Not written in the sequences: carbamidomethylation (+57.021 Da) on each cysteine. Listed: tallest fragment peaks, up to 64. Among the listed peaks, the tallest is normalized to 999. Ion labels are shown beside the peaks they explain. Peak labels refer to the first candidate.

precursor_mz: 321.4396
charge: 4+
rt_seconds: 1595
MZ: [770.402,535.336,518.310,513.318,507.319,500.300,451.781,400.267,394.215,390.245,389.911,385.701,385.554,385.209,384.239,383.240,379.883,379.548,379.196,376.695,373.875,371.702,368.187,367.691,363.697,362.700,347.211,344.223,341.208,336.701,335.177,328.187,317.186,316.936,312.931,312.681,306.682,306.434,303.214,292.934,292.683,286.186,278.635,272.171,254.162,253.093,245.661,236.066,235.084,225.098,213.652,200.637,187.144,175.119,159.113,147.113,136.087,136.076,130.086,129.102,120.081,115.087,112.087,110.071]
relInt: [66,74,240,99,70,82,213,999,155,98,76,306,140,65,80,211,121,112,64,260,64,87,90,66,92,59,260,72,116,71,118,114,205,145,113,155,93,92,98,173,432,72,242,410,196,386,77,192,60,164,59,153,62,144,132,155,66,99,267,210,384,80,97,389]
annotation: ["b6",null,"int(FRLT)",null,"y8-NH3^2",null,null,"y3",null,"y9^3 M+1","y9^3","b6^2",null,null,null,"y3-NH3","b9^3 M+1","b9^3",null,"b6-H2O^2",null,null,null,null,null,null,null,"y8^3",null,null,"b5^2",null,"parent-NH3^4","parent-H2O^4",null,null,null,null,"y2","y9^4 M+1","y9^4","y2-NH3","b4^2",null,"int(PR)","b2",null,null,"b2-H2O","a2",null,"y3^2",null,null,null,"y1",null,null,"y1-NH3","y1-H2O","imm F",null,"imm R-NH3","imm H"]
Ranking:
1. DHFRLTIPRK - 0.99
Elemental formula: C58H95N19O14 | Monoisotopic mass: 1281.7306 Da | Intensity explained: 64% | Backbone bonds with an ion: 8 of 9 | Residues the ladder does not order: F3-R4

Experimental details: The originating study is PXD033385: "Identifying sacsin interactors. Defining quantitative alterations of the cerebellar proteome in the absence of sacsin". Species in the dataset: Homo sapiens and Mus musculus. Conditions of this sample: strain: C57BL/6; material: cerebellum; genotype: wild type; extract: whole tissue lysate (8 M urea); method: Orbitrap Exploris 480. Digestion: trypsin. The method of fragmentation was HCD.